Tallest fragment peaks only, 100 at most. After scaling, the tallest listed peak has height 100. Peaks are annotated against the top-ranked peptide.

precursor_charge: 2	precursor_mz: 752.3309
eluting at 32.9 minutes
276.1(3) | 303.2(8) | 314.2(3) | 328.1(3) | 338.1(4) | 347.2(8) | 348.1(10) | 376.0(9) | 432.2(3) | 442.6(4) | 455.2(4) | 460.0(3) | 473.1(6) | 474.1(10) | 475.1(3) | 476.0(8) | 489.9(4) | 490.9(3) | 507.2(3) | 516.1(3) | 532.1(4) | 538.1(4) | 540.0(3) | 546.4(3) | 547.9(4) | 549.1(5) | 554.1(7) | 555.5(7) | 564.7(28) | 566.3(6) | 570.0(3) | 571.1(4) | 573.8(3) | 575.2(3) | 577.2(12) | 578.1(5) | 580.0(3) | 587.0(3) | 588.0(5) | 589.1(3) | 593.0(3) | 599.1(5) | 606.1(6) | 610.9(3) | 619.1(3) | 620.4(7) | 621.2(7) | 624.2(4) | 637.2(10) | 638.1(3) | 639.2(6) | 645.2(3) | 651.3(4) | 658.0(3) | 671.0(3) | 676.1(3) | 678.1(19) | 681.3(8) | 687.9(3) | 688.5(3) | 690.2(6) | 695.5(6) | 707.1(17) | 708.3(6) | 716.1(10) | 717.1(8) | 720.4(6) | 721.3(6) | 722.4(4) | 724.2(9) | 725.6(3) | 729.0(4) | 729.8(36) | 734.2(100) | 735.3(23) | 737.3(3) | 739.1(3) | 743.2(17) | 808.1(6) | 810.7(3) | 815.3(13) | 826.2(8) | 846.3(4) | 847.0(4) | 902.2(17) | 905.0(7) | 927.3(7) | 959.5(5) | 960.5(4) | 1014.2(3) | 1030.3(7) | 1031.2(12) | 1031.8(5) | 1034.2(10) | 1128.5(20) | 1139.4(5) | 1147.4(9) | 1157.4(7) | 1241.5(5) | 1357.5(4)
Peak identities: 564.7 is y(10)^2 | 1128.5 is y(10) | 678.1 is y(6) | 743.2 is precursor-H2O^2 | 902.2 is y(8) | 815.3 is y(7) | 1031.2 is y(9) | 577.2 is y(5) | 348.1 is a(2) | 376.0 is b(2) | 476.0 is y(4) | 826.2 is b(6) | 347.2 is y(3) | 927.3 is b(7) | 1157.4 is b(9) | 473.1 is b(3) | 808.1 is b(6)-H2O | 1139.4 is b(9)-H2O | 578.1 is y(5) iso1 | 276.1 is y(2)
Assignment: C[Nethylmaleimide]FPESHTTEATR
Assignment confidence: very high
Molecular formula: C63H94N18O23S
Theoretical neutral mass: 1502.6460 Da
Intensity explained: 29%
Bond coverage: 9 of 11
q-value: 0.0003
Organism: Mus musculus
Measured neutral mass: 1502.647 Da

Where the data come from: Digest: trypsin. Fragment spectra were generated by CID and measured on Orbitrap Fusion Lumos. Fragment m/z values are accurate only to about 0.5.